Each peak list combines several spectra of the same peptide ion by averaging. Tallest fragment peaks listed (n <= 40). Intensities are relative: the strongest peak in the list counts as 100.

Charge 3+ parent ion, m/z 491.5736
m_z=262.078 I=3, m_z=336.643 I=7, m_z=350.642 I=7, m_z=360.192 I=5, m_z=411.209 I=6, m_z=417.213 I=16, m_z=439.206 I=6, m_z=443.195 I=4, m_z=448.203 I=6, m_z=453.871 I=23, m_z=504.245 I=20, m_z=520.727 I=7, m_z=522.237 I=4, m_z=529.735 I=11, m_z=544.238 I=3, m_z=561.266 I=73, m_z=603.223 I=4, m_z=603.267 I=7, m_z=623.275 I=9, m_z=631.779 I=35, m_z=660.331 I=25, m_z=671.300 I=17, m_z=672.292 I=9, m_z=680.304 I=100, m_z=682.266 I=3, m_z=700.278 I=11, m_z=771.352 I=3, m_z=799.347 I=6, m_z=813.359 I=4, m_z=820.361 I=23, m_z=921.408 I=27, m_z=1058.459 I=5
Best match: LPGFHTC[Carbamidomethyl]VGSGGQR (0.99)
Modifications: carbamidomethylation on C7
Matched intensity: 87%
Cleavages seen: 11 of 13
Order taken from the database: G12-R14
Fragment annotation:
- int TC[Carbamidomethyl], 262.08
- y3, 360.19
- y4, 417.21
- int PGFH, 439.21
- int GFHT, 443.20
- y13+++, 453.87
- y5, 504.25
- y10-H2O++, 520.73
- y10++, 529.74
- y6-NH3, 544.24
- y6, 561.27
- y11++, 603.27
- y12++, 631.78
- y7, 660.33
- y13-H2O++, 671.30
- y13++, 680.30
- int PGFHTC[Carbamidomethyl], 700.28
- b7, 813.36
- y8, 820.36
- y9, 921.41
- y10, 1058.46

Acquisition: The specimen is from Zea mays. Fragmented using CID.